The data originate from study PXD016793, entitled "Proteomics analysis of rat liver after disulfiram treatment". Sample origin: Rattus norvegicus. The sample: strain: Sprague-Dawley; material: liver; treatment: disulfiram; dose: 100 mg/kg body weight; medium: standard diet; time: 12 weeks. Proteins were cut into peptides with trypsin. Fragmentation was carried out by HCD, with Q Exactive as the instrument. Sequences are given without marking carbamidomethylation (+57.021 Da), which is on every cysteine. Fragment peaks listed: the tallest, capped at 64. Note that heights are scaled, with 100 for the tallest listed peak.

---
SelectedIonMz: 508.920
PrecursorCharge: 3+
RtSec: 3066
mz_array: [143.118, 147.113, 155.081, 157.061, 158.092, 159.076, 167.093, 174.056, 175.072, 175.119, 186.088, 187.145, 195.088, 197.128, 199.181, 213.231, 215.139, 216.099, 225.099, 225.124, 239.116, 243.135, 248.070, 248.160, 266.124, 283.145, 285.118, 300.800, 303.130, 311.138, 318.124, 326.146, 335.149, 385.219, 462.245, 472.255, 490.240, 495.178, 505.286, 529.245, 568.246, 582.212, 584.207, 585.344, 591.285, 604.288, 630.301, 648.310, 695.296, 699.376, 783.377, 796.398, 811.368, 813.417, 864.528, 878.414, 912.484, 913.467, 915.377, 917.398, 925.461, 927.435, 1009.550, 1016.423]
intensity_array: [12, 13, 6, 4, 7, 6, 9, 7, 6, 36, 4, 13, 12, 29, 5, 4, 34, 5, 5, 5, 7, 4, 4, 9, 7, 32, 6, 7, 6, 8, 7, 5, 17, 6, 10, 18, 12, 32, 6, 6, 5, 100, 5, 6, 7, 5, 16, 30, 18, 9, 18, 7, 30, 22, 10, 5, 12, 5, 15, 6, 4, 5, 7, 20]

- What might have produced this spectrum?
  FYSSQVNNISHTK
P(correct): 99%

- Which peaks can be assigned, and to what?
  283.145 [a2]; 813.417 [y7]; 695.296 [b6-NH3]; 472.255 [y4]; 147.113 [y1]; 912.484 [y8]; 248.160 [y2]; 699.376 [y6]; 311.138 [b2]; 796.398 [y7-NH3]; 303.130 [SSQ internal]; 385.219 [y3]; 285.118 [SSQ-H2O internal]; 326.146 [SHT internal]
Likely co-fragmented peptide: ELAGHTGYLSCCR (3+, m/z 508.56): 175.119 [y1]; 243.135 [b2]; 335.149 [y2]; 495.178 [y3]; 582.212 [y4]; 915.377 [y7]; 1016.423 [y8]